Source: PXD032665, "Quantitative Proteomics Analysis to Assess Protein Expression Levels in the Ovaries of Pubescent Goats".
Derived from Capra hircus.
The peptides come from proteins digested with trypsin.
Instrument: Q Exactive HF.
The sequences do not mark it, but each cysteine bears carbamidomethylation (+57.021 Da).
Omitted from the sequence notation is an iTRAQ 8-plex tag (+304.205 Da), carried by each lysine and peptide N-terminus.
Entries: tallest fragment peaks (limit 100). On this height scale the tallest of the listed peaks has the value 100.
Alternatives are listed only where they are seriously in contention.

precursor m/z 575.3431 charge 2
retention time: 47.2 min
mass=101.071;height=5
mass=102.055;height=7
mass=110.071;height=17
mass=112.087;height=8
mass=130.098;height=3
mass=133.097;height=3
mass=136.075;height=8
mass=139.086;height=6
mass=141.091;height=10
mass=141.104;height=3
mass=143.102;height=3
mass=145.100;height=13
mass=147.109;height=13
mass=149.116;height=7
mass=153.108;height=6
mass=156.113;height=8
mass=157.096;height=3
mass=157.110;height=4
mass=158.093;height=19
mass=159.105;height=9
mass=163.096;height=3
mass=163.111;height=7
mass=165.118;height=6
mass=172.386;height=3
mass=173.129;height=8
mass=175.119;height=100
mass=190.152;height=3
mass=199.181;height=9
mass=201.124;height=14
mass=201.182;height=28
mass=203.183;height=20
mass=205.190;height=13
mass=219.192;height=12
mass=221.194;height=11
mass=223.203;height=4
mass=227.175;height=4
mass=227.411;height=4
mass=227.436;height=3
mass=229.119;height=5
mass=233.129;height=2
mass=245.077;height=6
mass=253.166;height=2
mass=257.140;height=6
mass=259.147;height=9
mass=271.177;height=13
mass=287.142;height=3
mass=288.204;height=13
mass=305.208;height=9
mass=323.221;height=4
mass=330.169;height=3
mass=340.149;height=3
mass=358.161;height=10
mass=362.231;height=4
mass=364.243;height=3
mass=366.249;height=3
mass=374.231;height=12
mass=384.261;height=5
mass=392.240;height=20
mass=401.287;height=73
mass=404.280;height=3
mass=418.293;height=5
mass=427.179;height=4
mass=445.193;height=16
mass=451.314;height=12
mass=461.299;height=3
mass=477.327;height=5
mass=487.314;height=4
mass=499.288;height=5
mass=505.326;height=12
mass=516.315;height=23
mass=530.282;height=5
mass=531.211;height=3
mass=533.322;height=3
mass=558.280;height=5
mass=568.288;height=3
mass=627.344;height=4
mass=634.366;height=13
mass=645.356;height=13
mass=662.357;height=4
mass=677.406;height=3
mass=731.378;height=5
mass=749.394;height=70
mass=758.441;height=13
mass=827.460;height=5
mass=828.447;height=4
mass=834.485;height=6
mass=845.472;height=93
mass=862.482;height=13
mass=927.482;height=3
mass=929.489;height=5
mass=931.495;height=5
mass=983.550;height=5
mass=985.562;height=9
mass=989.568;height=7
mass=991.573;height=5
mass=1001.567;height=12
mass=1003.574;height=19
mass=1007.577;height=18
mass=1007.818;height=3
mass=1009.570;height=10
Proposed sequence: SLEDLLR - probable, 95%
Modified residues: only the fixed ones; Matched intensity: 43%
Identified fragments: 175.119 -> y1 +R, 288.204 -> y2 +L, 401.287 -> y3 +L, 516.315 -> y4 +D, 645.356 -> y5 +E, 758.441 -> y6 +L, 392.240 -> b1 +S, 505.326 -> b2 +L, 634.366 -> b3 +E, 749.394 -> b4 +D, 862.482 -> b5 +L, 157.110 -> y1-H2O, 158.093 -> y1-NH3, 271.177 -> y2-NH3, 384.261 -> y3-NH3, 499.288 -> y4-NH3, 627.344 -> y5-H2O, 487.314 -> b2-H2O, 731.378 -> b4-H2O, 364.243 -> a1, 477.327 -> a2, 834.485 -> a5, 340.149 -> internal LED-H2O, 358.161 -> internal LED, 102.055 -> Imm-E, 112.087 -> Imm-R-NH3